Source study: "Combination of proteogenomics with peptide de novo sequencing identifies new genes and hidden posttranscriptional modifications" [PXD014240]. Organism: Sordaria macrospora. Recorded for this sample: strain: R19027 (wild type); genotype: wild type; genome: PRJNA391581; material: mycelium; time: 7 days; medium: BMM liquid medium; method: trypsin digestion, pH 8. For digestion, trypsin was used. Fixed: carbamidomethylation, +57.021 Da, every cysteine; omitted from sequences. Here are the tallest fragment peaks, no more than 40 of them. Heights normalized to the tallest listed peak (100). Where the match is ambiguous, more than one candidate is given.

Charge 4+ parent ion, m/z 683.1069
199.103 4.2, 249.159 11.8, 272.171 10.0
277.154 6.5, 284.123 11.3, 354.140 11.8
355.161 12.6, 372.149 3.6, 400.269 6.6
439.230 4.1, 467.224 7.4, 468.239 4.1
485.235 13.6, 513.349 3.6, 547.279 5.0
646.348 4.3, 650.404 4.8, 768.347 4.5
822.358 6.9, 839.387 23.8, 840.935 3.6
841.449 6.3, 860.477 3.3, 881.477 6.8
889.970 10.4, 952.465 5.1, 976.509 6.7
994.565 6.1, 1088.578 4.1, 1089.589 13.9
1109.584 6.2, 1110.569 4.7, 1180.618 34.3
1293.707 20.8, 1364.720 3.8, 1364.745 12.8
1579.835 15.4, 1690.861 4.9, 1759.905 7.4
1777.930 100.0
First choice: EQNLPADAIPTSQAIADLCAHLKPR
Posterior probability: 99%
Mods: only the fixed ones | Calculated mass: 2728.3966 Da | Organism: Sordaria macrospora | Neutral mass: 2728.398 Da | Residues the ladder does not order: E1-N3, P5-D7, S12-Q13, C19-A20, P24-R25
Marked peaks:
199.103 4.2 ?, 249.159 11.8 ?, 272.171 10.0 y2
277.154 6.5 ?, 284.123 11.3 int. PAD, 354.140 11.8 b3-H2O
355.161 12.6 int. PADA, 372.149 3.6 b3, 400.269 6.6 y3
439.230 4.1 ?, 467.224 7.4 b4-H2O, 468.239 4.1 ?
485.235 13.6 b4, 513.349 3.6 y4, 547.279 5.0 ?
646.348 4.3 ?, 650.404 4.8 y5, 768.347 4.5 b7
822.358 6.9 b8-NH3, 839.387 23.8 b8, 840.935 3.6 y15^2
841.449 6.3 ?, 860.477 3.3 ?, 881.477 6.8 y7
889.970 10.4 ?, 952.465 5.1 b9, 976.509 6.7 ?
994.565 6.1 y8, 1088.578 4.1 ?, 1089.589 13.9 ?
1109.584 6.2 y9, 1110.569 4.7 ?, 1180.618 34.3 y10
1293.707 20.8 y11, 1364.720 3.8 ?, 1364.745 12.8 y12
1579.835 15.4 y14, 1690.861 4.9 ?, 1759.905 7.4 y16-H2O
1777.930 100.0 y16